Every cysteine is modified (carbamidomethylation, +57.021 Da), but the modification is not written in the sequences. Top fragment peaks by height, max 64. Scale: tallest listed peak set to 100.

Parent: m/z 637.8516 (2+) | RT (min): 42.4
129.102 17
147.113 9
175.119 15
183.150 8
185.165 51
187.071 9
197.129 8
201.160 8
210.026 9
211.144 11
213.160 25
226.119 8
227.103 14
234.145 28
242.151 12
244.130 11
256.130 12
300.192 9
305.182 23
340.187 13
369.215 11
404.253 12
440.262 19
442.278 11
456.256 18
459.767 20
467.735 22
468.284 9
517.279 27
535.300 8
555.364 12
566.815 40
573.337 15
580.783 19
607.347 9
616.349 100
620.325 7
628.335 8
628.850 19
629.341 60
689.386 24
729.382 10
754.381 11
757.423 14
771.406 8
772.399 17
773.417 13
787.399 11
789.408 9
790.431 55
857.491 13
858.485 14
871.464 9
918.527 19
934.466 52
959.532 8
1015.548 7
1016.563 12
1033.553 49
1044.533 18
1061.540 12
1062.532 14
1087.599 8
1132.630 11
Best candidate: (carb)-VVDKTGEVVASK
Confidence: 80%
Next best: other 20%
Measured neutral mass: 1273.689 Da
Labelled peaks: 147.113 -> y(1) | 234.145 -> y(2) | 305.182 -> y(3) | 404.253 -> y(4) | 689.386 -> y(7) | 790.431 -> y(8) | 918.527 -> y(9) | 459.767 -> y(9)^2+ | 1033.553 -> y(10) | 517.279 -> y(10)^2+ | 1132.630 -> y(11) | 566.815 -> y(11)^2+ | 242.151 -> b(2) | 129.102 -> y(1)-H2O | 1015.548 -> y(10)-H2O | 754.381 -> b(7)-H2O | 628.850 -> p-H2O^2+ | 629.341 -> p-NH3^2+

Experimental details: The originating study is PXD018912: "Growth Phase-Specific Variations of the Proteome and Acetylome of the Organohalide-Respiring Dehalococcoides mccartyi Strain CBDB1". The biological material was derived from Dehalococcoides mccartyi CBDB1. Sample conditions: strain: CBDB1; material: cells; medium: carbonate-buffered synthetic medium with acetate, hydrogen and 1,2,3-trichlorobenzene. The proteins underwent trypsin digestion.